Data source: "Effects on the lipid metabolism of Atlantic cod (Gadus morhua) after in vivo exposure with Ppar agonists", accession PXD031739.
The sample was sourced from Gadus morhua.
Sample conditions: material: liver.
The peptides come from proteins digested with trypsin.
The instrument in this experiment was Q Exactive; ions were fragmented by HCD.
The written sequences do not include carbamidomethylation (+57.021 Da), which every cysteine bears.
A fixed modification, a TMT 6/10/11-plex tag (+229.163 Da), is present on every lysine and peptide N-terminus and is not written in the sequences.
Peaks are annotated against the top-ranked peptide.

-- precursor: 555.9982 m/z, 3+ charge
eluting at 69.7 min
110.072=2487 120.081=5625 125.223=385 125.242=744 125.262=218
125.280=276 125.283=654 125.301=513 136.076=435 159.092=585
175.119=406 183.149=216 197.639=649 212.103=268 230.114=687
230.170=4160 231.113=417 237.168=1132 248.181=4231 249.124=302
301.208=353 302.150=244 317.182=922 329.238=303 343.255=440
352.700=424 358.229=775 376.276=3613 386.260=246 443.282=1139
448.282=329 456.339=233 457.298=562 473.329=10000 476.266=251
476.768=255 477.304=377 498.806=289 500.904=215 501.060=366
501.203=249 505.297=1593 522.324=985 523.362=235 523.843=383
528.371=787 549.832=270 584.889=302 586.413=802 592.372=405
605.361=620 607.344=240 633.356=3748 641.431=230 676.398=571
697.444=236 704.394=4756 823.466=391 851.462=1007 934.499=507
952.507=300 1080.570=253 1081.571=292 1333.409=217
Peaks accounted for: 376.276: y(1); 473.329: y(2); 237.168: y(2)++; 586.413: y(3); 301.208: b(1); 358.229: b(2); 505.297: b(3); 633.356: b(4); 704.394: b(5); 851.462: b(6); 952.507: b(7); 1080.570: b(8); 697.444: y(4)-NH3; 934.499: b(7)-H2O; 477.304: a(3); 605.361: a(4); 676.398: a(5); 823.466: a(6); 212.103: int TQ-H2O; 230.114: int TQ; 231.113: int FT-H2O; 249.124: int FT; 120.081: immonium F; 230.170: tag ion; 1081.571: b(8) M+1
Potential peptides: {"AGFQAFTQLPK": 0.99}
Mods: only the fixed ones; Calculated monoisotopic mass: 1664.9656 Da; Backbone bonds with an ion: 10 of 10; From protein: J domain-containing protein (dnajc13, A0A8C4Z5B5); Position in protein: 464-474; Organism: Gadus morhua; Order not fixed by the main ion series: none